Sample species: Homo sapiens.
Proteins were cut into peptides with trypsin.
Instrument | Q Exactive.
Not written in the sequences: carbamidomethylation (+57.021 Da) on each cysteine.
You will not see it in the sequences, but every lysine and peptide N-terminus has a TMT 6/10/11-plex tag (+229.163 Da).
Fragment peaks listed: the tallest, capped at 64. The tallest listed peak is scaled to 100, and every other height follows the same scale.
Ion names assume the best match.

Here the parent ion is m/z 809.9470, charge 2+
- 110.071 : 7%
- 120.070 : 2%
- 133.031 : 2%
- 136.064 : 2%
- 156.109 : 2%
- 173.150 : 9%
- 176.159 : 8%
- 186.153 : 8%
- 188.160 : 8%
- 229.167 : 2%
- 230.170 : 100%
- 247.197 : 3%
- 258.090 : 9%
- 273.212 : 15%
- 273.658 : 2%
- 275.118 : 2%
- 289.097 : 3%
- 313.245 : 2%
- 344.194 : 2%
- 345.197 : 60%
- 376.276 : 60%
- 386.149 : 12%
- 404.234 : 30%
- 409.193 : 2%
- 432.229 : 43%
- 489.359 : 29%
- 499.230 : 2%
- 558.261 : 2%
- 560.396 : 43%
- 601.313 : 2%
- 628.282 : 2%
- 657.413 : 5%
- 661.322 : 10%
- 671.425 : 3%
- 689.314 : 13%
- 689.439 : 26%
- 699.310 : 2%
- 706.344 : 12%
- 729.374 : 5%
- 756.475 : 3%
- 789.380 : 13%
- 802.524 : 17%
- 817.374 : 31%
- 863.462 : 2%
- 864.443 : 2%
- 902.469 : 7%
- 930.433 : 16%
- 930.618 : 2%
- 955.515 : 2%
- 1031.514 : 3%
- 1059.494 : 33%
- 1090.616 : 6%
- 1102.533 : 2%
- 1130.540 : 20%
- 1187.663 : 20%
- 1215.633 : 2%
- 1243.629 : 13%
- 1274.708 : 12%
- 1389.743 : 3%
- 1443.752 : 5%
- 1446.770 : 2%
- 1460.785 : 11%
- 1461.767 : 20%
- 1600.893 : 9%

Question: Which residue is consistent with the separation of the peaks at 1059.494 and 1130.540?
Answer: The two peaks differ by 71.046; this matches alanine (A), residue mass 71.037.

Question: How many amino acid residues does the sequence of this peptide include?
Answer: Residues: 10.

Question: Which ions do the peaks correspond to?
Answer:
* 376.276 = y1
* 489.359 = y2
* 560.396 = y3
* 689.439 = y4
* 802.524 = y5
* 1090.616 = y7
* 1187.663 = y8
* 1274.708 = y9
* 345.197 = b1
* 432.229 = b2
* 689.314 = b4
* 817.374 = b5
* 1059.494 = b7
* 1130.540 = b8
* 1243.629 = b9
* 671.425 = y4-H2O
* 404.234 = a2
* 661.322 = a4
* 789.380 = a5
* 1102.533 = a8
* 258.090 = internal-PC
* 289.097 = internal-CQ
* 386.149 = internal-PCQ
* 499.230 = internal-PCQL
* 699.310 = internal-PCQLEA
* 230.170 = intact tag

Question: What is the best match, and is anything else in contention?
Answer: DSPCQLEALK (99%)

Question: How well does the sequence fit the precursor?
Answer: From the calculated m/z, 809.9474, an error of -0.5 ppm follows.